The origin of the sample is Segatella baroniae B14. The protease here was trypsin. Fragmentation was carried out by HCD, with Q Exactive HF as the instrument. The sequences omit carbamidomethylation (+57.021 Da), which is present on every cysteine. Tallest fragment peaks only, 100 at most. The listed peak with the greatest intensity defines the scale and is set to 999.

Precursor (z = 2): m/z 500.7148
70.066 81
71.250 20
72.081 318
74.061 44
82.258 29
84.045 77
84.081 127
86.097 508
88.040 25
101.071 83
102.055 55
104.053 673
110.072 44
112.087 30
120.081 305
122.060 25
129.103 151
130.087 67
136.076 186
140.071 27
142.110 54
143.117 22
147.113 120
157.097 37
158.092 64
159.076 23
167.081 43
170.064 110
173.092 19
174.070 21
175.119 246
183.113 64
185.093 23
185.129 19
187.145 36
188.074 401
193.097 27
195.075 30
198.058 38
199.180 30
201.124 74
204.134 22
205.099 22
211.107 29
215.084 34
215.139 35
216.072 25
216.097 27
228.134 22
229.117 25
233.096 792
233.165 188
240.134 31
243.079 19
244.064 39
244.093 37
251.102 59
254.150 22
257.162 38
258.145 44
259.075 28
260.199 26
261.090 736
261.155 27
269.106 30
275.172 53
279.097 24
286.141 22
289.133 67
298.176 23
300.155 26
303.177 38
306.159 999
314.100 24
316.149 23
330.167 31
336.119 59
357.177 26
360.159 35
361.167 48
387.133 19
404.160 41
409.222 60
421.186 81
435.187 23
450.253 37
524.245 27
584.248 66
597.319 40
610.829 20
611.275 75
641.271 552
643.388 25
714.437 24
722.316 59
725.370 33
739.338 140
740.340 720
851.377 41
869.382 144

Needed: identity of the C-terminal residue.
It is arginine (R).

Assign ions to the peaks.
- 72.081: Imm-V
- 84.045: Imm-E-H2O
- 88.040: Imm-D
- 102.055: Imm-E
- 104.053: Imm-M
- 112.087: Imm-R-NH3
- 129.103: internal VG-CO
- 136.076: Imm-Y
- 157.097: internal VG
- 158.092: y1-NH3
- 175.119: y1
- 201.124: internal EV-CO
- 211.107: internal EV-H2O
- 229.117: internal EV
- 233.096: a2
- 243.079: b2-H2O
- 251.102: internal YD-CO
- 261.090: b2
- 279.097: internal YD
- 286.141: internal EVG
- 289.133: y2-NH3
- 306.159: y2
- 336.119: internal GYD
- 360.159: b3
- 404.160: y3-NH3
- 421.186: y3
- 435.187: internal VGYD
- 584.248: y4
- 641.271: y5
- 740.340: y6
- 851.377: y7-H2O
- 869.382: y7

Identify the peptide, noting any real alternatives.
MEVGYDMR (very strong, 99%)

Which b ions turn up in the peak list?
b2 and b3.

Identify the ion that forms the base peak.
m/z 306.159 represents y2, namely the last 2 residues (MR), charge 1+.

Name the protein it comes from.
TonB-dependent receptor domain protein (PBR_1380, D8DSX8), residues 631 to 638.